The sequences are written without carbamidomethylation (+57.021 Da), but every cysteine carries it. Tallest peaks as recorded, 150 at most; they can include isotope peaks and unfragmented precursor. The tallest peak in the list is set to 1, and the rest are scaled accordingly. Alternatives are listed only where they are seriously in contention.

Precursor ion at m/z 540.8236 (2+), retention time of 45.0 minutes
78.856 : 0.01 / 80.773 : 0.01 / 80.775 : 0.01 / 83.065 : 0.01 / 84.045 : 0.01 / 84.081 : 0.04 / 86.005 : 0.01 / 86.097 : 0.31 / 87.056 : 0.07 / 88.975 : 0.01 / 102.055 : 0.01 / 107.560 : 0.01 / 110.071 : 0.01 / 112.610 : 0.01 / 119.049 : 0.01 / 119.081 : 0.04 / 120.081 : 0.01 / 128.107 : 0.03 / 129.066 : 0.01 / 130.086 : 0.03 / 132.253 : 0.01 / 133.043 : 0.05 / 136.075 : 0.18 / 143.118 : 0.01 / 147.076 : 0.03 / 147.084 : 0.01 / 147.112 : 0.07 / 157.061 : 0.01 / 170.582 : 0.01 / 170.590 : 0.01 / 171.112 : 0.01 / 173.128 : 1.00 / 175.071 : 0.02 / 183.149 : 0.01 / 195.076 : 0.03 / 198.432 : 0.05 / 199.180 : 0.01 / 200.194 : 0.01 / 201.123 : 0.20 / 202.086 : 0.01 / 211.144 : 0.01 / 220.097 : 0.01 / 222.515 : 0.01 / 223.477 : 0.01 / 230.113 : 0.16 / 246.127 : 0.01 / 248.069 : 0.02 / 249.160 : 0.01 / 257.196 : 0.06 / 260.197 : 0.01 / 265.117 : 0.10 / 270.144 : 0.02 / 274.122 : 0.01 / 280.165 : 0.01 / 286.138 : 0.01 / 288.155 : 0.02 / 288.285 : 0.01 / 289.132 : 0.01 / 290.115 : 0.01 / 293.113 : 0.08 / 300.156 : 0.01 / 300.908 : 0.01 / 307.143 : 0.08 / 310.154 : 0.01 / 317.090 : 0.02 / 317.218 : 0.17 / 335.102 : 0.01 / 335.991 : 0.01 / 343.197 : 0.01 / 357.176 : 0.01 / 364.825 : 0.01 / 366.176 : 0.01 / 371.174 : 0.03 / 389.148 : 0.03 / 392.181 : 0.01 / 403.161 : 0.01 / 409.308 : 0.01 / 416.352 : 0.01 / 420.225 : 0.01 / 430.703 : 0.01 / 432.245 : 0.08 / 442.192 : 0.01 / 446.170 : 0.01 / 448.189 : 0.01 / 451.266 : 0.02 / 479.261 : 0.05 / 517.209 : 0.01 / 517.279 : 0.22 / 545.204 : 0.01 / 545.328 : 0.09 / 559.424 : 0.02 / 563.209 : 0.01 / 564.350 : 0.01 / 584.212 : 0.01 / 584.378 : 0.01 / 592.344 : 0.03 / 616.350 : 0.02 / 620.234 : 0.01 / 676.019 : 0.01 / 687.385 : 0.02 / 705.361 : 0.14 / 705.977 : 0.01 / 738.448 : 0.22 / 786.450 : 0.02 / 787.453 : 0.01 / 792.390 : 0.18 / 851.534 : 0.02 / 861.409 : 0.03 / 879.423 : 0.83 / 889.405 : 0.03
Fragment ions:
86.10 immonium L/I
738.45 y8
230.11 b2
147.11 y1
479.26 b5-H2O
84.08 immonium K-NH3
130.09 y1-NH3
851.53 y9
584.38 y6
260.20 y2
84.05 immonium Q-NH3
343.20 b3
Peptide call: TQLPGPGGIIK [98%]
Mods: none | Explained intensity: 17% | Backbone bonds with an ion: 5 of 10 | Neutral mass: 1079.633 Da
Probable co-eluting peptide: YEVAVPLCK (2+, m/z 539.78): b2 293.11, y2 307.14, b3 392.18, y3 420.23, y4 517.28, y5 616.35, y6 687.39, y7 786.45

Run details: Source species: Schistosoma mansoni. The sample: material: esophageal fragment of adult worm; time: adult, 45 days after mouse infection. Digestion: trypsin. Instrument | Q Exactive HF.